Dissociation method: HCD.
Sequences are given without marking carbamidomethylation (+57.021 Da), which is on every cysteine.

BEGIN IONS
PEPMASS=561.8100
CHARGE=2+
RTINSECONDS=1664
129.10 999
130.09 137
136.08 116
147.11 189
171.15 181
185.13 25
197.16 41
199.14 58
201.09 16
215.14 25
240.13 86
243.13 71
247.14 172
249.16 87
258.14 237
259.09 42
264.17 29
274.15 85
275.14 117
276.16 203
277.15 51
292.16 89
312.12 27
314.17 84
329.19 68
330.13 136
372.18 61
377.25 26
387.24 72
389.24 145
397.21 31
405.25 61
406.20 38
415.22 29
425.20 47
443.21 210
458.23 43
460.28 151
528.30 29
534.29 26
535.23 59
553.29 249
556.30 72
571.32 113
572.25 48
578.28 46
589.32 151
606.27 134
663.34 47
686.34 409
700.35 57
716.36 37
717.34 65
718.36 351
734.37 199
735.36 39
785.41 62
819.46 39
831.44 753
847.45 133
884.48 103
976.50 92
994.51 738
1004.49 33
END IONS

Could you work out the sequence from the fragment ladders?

The precursor is at m/z 561.8100, its charge is 2+, and its neutral mass is 1121.605 Da.

Series: y; read from: C-terminus; start: water plus a proton (19.018):
y1 147.11: +128.09 = K
y2 276.16: +129.05 = E
y3 389.24: +113.08 = L/I
y4 460.28: +71.04 = A
y5 589.32: +129.04 = E
y6 718.36: +129.04 = E
y7 831.44: +113.08 = L/I
y8 994.51: +163.07 = Y
MH+ minus the last y ion: 128.10 = K

From the N-terminus, the b series, with one proton (1.007) as its origin:
b2 292.16: +291.15 = a mass that would fit K + Y
b3 405.25: +113.09 = L/I
b4 534.29: +129.04 = E
b5 663.34: +129.05 = E
b6 734.37: +71.03 = A
b7 847.45: +113.08 = L/I
b8 976.50: +129.05 = E
From the last b ion up to MH+ less water: 128.10 = K

KYIEEAIEK matches; calculated mass 1121.597 Da. Telling L from I takes more than these masses.

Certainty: 90%
Fragment assignments:
mz,ion
147.11,y1 +K
276.16,y2 +E
389.24,y3 +I
460.28,y4 +A
589.32,y5 +E
718.36,y6 +E
831.44,y7 +I
994.51,y8 +Y
292.16,b2 +KY
405.25,b3 +I
534.29,b4 +E
663.34,b5 +E
734.37,b6 +A
847.45,b7 +I
976.50,b8 +E
129.10,y1-H2O
130.09,y1-NH3
258.14,y2-H2O
700.35,y6-H2O
274.15,b2-H2O
275.14,b2-NH3
387.24,b3-H2O
716.36,b6-H2O
717.34,b6-NH3
264.17,a2
377.25,a3
819.46,a7
553.29,p-NH3++
185.13,int(AI)
201.09,int(EA)
215.14,int(IE-CO)
243.13,int(IE)
249.16,int(YI-CO)
259.09,int(EE)
277.15,int(YI)
312.12,int(EEA-H2O)
314.17,int(EAI)
330.13,int(EEA)
372.18,int(IEE)
406.20,int(YIE)
443.21,int(IEEA)
535.23,int(YIEE)
136.08,Imm-Y